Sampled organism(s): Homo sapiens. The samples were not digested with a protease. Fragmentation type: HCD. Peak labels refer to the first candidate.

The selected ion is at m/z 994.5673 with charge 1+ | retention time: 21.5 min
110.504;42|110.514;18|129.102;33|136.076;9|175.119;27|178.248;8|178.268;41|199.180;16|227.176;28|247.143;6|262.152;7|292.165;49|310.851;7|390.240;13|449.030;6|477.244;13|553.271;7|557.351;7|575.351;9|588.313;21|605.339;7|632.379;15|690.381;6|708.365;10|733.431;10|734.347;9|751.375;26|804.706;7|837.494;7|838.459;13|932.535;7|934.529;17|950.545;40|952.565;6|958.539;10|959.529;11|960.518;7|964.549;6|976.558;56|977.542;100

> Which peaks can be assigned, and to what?
175.119,y1
262.152,y2
477.244,y5
605.339,y6
227.176,b2
390.240,b3
575.351,b5
632.379,b6
733.431,b7
588.313,y6-NH3
751.375,y7-NH3
557.351,b5-H2O
199.180,a2
976.558,p-H2O
977.542,p-NH3
292.165,int. YK
136.076,imm Y

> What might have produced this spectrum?
IIYKGGTSR - 0.99

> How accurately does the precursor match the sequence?
-0.7 ppm, based on a calculated m/z of 994.5680.